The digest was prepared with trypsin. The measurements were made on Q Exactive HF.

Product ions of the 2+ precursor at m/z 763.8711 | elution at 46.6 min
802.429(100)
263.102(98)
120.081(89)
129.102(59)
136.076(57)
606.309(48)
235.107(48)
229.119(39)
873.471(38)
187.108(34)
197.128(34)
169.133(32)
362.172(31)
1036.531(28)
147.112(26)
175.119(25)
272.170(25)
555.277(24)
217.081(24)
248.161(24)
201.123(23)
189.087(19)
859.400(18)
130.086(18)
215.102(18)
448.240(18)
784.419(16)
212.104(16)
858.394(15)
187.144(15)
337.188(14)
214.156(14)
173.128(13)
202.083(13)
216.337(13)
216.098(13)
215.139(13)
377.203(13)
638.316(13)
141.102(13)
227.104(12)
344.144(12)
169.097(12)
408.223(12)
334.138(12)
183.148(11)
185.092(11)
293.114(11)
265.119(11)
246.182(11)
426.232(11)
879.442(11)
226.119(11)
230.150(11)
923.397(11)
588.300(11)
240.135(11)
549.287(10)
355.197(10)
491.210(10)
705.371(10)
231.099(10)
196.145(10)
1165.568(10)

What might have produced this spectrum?
FDVEYAPVGTAETK
Match probability: 0.99

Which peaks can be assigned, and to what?
147.112 = y1+ | 248.161 = y2+ | 377.203 = y3+ | 448.240 = y4+ | 549.287 = y5+ | 606.309 = y6+ | 705.371 = y7+ | 802.429 = y8+ | 873.471 = y9+ | 1036.531 = y10+ | 1165.568 = y11+ | 263.102 = b2+ | 362.172 = b3+ | 491.210 = b4+ | 129.102 = y1-H2O+ | 130.086 = y1-NH3+ | 230.150 = y2-H2O+ | 588.300 = y6-H2O+ | 784.419 = y8-H2O+ | 235.107 = a2+ | 141.102 = int. AP-CO | 169.097 = int. AP | 169.133 = int. PV-CO | 187.108 = int. DV-CO | 197.128 = int. PV | 201.123 = int. VE-CO | 215.102 = int. DV | 229.119 = int. VE | 231.099 = int. ET | 265.119 = int. EY-CO | 293.114 = int. EY | 344.144 = int. DVE | 355.197 = int. PVGT | 426.232 = int. PVGTA | 555.277 = int. PVGTAE | 120.081 = imm(F) | 136.076 = imm(Y)

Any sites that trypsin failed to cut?
None were missed.